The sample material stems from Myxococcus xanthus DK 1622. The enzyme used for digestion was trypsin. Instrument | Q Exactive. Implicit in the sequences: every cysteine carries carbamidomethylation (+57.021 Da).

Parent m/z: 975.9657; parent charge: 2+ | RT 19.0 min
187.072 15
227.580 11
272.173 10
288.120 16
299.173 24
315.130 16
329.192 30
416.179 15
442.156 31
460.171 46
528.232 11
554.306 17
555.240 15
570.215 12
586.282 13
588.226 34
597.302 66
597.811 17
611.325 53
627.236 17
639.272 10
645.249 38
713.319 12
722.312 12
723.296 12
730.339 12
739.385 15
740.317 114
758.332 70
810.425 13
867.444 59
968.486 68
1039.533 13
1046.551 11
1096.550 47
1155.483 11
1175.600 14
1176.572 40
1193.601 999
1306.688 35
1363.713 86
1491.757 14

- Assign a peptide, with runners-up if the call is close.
  GDTGEQGLPGATGAQGPQGPR (99%)

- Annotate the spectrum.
  187.072 -> int(GE); 272.173 -> y2; 288.120 -> int(TGE); 299.173 -> int(QGL); 315.130 -> int(GEQ); 329.192 -> y3; 416.179 -> int(TGEQ); 442.156 -> b5-18; 460.171 -> b5; 554.306 -> y5; 570.215 -> b6-18; 588.226 -> b6; 597.302 -> y13^2+; 611.325 -> y6; 627.236 -> b7-18; 645.249 -> b7; 730.339 -> a8; 739.385 -> y7; 740.317 -> b8-18; 758.332 -> b8; 810.425 -> y8; 867.444 -> y9; 968.486 -> y10; 1039.533 -> y11; 1096.550 -> y12; 1175.600 -> y13-18; 1176.572 -> y13-17; 1193.601 -> y13; 1306.688 -> y14; 1363.713 -> y15; 1491.757 -> y16